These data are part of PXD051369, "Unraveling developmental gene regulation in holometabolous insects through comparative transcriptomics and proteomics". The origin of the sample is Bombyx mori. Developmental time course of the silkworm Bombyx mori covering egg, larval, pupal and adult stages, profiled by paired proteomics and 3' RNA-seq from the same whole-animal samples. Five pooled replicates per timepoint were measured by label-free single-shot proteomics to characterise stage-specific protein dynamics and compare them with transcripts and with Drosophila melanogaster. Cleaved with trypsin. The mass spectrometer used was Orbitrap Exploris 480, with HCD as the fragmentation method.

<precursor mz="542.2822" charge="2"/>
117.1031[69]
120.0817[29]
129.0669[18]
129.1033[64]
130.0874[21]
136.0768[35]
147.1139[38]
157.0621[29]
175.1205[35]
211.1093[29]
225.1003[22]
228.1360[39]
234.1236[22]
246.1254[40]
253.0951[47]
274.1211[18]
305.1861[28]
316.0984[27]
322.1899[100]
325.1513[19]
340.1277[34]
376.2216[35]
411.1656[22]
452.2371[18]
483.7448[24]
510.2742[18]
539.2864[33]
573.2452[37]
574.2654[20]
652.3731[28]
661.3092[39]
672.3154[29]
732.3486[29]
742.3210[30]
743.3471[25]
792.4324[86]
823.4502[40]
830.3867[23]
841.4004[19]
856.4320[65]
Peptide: VQGM(diox)LFAGTK
Posterior probability: 0.40
Other contenders: something unlisted (prob. 0.60)
Peak identities:
117.1031[69] <none>
120.0817[29] <immonium F>
129.0669[18] <none>
129.1033[64] <y(1)-H2O>
130.0874[21] <y(1)-NH3>
136.0768[35] <none>
147.1139[38] <y(1)>
157.0621[29] <none>
175.1205[35] <none>
211.1093[29] <b(2)-NH3>
225.1003[22] <none>
228.1360[39] <b(2)>
234.1236[22] <none>
246.1254[40] <none>
253.0951[47] <none>
274.1211[18] <none>
305.1861[28] <y(3)>
316.0984[27] <none>
322.1899[100] <none>
325.1513[19] <none>
340.1277[34] <none>
376.2216[35] <y(4)>
411.1656[22] <none>
452.2371[18] <none>
483.7448[24] <y(9)-H2O(2+)>
510.2742[18] <none>
539.2864[33] <none>
573.2452[37] <none>
574.2654[20] <none>
652.3731[28] <none>
661.3092[39] <none>
672.3154[29] <none>
732.3486[29] <none>
742.3210[30] <none>
743.3471[25] <none>
792.4324[86] <none>
823.4502[40] <none>
830.3867[23] <none>
841.4004[19] <none>
856.4320[65] <y(8)>